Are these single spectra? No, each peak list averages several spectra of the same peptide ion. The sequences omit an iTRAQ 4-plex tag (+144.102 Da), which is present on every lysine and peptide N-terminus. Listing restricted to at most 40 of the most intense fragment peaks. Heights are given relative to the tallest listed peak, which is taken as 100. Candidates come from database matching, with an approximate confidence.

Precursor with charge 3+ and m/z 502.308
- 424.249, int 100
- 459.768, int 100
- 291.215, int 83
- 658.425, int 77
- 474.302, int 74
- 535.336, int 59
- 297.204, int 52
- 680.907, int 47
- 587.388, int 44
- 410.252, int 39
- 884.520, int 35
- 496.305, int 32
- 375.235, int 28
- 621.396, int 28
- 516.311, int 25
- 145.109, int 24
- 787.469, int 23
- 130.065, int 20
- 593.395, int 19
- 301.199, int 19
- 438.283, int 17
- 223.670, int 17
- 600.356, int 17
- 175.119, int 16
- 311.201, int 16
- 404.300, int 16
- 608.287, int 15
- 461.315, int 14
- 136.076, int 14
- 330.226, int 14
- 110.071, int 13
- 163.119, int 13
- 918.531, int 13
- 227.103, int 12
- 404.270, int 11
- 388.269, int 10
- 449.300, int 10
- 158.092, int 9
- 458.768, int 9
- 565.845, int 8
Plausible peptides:
#1 GKFPEAIVSIR - 0.99
Chemical formula: C64[13C]6H117N17[15N]2O17
Share of listed intensity explained: 57%
Residues whose order the peaks leave open: G1-F3, S9-I10
Assigned peaks: {"424.25": "b5²⁺", "459.77": "b6²⁺", "658.43": "y6", "474.30": "y4", "587.39": "y5", "884.52": "y8", "496.31": "precursor-H2O³⁺", "375.24": "y3", "621.40": "b3", "516.31": "b7²⁺", "145.11": "tag ion", "787.47": "y7", "600.36": "b9-H2O²⁺", "175.12": "y1", "311.20": "b3²⁺", "918.53": "b6", "227.10": "int(PE)", "158.09": "y1-NH3", "565.85": "b8²⁺"}

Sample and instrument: Source organism: Plasmodium falciparum. The fragments were produced by HCD.